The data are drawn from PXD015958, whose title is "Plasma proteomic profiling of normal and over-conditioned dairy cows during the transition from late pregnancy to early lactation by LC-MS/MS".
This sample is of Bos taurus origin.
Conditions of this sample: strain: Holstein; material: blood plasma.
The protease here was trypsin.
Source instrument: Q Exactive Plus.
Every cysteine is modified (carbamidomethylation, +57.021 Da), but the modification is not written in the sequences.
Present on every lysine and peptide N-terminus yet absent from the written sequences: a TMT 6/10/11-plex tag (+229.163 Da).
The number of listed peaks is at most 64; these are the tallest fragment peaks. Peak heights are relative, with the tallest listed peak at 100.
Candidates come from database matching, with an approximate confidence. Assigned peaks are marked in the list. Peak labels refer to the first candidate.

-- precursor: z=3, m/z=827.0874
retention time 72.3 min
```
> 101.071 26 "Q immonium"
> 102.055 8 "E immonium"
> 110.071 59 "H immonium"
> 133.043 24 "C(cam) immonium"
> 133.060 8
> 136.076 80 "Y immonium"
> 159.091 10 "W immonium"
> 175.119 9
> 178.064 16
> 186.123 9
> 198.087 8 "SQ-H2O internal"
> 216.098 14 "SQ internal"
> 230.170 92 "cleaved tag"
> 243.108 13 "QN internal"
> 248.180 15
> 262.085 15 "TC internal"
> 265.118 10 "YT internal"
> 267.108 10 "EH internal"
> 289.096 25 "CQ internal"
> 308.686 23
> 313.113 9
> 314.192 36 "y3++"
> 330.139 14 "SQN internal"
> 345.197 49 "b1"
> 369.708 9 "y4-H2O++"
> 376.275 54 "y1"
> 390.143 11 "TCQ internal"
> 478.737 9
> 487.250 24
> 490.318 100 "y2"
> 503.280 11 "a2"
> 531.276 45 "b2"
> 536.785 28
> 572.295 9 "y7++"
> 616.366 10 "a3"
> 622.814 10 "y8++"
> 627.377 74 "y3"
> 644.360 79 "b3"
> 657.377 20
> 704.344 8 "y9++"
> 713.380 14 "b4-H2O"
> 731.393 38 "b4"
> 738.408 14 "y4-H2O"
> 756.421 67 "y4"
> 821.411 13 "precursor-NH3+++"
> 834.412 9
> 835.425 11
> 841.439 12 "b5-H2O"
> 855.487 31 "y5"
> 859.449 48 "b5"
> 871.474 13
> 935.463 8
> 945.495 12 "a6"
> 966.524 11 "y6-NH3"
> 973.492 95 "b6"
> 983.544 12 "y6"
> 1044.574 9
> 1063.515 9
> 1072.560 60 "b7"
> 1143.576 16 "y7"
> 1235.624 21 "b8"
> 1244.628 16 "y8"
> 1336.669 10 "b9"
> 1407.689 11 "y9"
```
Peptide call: DWLSQNVYTCQVEHNK, secure, 99%
Modifications: only the fixed ones
Bond coverage: 15 of 15
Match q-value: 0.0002
Observed mass: 2478.240 Da